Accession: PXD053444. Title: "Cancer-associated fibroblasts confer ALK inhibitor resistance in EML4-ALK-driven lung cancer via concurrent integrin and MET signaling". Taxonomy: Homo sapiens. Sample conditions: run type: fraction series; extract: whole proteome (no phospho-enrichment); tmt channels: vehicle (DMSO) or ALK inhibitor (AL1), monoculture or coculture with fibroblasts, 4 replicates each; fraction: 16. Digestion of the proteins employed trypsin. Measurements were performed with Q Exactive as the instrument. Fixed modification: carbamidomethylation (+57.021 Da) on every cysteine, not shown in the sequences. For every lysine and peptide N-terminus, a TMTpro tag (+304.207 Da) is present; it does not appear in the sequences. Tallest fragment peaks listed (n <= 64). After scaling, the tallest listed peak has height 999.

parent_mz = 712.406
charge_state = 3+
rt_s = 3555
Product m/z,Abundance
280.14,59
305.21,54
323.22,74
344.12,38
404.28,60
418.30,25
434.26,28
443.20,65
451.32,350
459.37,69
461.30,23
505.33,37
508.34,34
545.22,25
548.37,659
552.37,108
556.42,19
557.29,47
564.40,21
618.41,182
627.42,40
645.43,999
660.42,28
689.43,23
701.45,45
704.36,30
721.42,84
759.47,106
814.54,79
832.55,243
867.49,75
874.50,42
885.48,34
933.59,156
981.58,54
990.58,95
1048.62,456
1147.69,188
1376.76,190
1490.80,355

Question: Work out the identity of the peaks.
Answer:
* 305.21 = cleaved tag
* 323.22 = y3 2+
* 344.12 = NDN internal
* 404.28 = b1
* 451.32 = y1
* 505.33 = b2
* 548.37 = y2
* 618.41 = b3
* 627.42 = y3-H2O
* 645.43 = y3
* 701.45 = b4-H2O
* 759.47 = y4
* 814.54 = b5-H2O
* 832.55 = b5
* 874.50 = y5
* 933.59 = b6
* 1048.62 = b7
* 1147.69 = b8
* 1376.76 = b10
* 1490.80 = b11

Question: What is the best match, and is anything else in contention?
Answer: {"VTITLTDVNDNPPK": "90%"}

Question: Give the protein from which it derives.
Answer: Cadherin-11 (CDH11, P55287), residues 254 to 267.

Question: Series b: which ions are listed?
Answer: b1, b2, b3, b5, b6, b7, b8, b10 and b11.

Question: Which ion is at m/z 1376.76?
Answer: m/z 1376.76 represents b10, namely the first 10 residues (VTITLTDVND), charge 1+.

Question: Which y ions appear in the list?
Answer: y1, y2, y3, y4 and y5.